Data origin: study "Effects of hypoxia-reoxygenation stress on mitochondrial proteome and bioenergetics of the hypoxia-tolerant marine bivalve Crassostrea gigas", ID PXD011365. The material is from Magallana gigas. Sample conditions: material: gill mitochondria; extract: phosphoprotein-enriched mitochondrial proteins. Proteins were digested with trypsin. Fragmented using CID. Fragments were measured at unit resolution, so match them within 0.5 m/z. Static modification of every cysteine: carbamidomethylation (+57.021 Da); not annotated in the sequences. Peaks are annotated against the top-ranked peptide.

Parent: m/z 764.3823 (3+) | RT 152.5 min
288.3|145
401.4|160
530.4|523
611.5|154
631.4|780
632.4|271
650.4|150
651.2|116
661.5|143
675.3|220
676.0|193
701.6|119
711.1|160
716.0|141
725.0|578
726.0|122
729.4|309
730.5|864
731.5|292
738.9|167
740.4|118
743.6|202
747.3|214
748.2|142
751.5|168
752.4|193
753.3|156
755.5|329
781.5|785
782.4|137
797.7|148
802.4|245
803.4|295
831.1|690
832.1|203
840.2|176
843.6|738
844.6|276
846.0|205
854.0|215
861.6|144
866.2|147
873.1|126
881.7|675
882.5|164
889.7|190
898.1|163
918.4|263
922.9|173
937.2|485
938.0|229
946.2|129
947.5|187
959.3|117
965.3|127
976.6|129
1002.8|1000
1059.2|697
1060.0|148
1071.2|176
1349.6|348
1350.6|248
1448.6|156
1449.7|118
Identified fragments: y(2) +LR 288.3; y(3) +I 401.4; y(4) +E 530.4; y(5) +T 631.4; y(6) +V 730.5; y(7) +I 843.6; y(15)++ 889.7; b(9) 976.6; b(12) +EDE 1349.6; b(12)++ 675.3; b(13) +V 1448.6; b(13)++ 725.0; b(14)++ +I 781.5; b(15)++ +V 831.1; b(16)++ +T 881.7; b(17)++ +E 946.2; b(18)++ +I 1002.8; b(19)++ +L 1059.2; b(13)-H2O++ 716.0; b(17)-H2O++ 937.2; y(5) 13C 632.4; y(6) 13C 731.5; y(7) 13C 844.6; b(12) 13C 1350.6; b(13) 13C 1449.7
Likeliest peptide: TGQINFGEEEDEVIVTEILR
Reliability: confident, 99%
Modifications: none
Molecular formula: C99H159N25O37
Calculated mass: 2290.1329 Da
Mass error: -3.4 ppm
Intensity explained: 61%
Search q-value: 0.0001
Neutral mass: 2290.125 Da
Residues the ladder does not order: T1-N5, F6-E9, E10-E12